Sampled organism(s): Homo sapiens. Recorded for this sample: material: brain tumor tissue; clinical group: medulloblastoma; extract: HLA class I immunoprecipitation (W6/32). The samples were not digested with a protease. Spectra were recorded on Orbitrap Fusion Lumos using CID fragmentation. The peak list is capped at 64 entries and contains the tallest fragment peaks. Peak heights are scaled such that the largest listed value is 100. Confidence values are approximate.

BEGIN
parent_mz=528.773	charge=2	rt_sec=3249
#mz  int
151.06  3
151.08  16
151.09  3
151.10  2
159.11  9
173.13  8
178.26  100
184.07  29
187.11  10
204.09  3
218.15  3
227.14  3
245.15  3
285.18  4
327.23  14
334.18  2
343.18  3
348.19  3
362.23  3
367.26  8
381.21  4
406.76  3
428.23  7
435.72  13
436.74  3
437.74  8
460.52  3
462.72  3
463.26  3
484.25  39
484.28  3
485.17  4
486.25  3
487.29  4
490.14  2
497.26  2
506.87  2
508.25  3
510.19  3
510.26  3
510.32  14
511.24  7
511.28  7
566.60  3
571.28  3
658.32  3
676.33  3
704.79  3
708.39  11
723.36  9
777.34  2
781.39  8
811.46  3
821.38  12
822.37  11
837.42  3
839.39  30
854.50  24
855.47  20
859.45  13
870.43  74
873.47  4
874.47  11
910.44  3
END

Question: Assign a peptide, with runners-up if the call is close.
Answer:
1) SVFNDLYKA (99%)

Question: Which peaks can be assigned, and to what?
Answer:
159.11	a2+
187.11	b2+
218.15	y2+
334.18	b3+
381.21	y3+
435.72	y7++
484.25	b8++
658.32	b6-H2O+
676.33	b6+
723.36	y6+
821.38	b7-H2O+
839.39	b7+
870.43	y7+

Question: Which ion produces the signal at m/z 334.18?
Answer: Ion b3+ is the peak at m/z 334.18: the first 3 residues (SVF), charge 1+.

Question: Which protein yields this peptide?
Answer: Protein ECT2 (ECT2, Q9H8V3), residues 136 to 144.

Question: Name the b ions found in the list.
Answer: b2, b3, b6, b7 and b8.